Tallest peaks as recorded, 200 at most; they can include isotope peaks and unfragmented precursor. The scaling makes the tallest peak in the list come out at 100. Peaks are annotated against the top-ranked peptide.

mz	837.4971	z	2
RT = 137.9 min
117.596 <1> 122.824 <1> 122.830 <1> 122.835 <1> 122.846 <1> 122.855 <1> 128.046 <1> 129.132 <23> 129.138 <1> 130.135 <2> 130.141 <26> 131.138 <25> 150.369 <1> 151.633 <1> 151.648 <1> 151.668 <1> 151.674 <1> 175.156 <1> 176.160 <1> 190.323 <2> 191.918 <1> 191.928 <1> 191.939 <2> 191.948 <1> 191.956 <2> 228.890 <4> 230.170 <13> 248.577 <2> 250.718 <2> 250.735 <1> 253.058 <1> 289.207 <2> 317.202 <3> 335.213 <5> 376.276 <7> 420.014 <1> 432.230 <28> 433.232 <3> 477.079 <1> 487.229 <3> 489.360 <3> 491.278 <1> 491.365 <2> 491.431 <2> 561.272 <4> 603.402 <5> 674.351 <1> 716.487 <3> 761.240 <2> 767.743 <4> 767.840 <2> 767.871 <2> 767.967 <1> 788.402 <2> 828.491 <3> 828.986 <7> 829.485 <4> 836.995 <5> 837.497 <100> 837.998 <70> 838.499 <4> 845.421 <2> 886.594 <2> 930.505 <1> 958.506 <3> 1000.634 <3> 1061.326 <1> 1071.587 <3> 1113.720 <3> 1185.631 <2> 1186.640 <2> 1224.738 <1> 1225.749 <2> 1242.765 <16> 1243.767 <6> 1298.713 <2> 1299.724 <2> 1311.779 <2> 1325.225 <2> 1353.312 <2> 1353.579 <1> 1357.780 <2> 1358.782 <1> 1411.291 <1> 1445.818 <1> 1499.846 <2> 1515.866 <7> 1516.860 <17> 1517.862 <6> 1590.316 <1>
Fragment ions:
y1 376.276
y2 489.360
y3 603.402
y4 716.487
y6 886.594
y7 1000.634
y8 1113.720
y9 1242.765
y10 1357.780
b1 317.202
b2 432.230
b3 561.272
b4 674.351
b5 788.402
b6 845.421
b7 958.506
b8 1071.587
b9 1185.631
b10 1298.713
a1 289.207
a7 930.505
p-H2O++ 828.491
p-NH3++ 828.986
p++ 837.497
tag ion 230.170
reporter ion 129.132
reporter ion 129.138
reporter ion 130.135
reporter ion 130.141
reporter ion 131.138
b2 M+1 433.232
p-NH3++ M+1 829.485
p++ M+1 837.998
p++ M+2 838.499
b9 M+1 1186.640
y9 M+1 1243.767
b10 M+1 1299.724
y10 M+1 1358.782
Suggested sequence: [TMT6plex]-SN[Deamidated]ELNGLLNLK[TMT6plex]
Assignment confidence: 99%
Elemental formula: C68[13C]8H130N16[15N]2O23 | Calculated monoisotopic mass: 1672.9765 Da | Error: +1.9 ppm | Matched intensity: 78% | Bonds covered: 10 of 10 | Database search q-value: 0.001 | Precursor neutral mass: 1672.980 Da

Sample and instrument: The sample under study is from Lacticaseibacillus rhamnosus. Recorded for this sample: strain: BS-Pro-8 (KCTC 15876BP); material: bacterial vesicles (extracellular vesicles and cell-derived vesicles, pooled); method: TMT 6-plex, nano-LC C18, Orbitrap Exploris 480; tmt channels: extracellular vesicles and cell-derived vesicles. The digesting enzyme was trypsin. Fragmentation was done with HCD.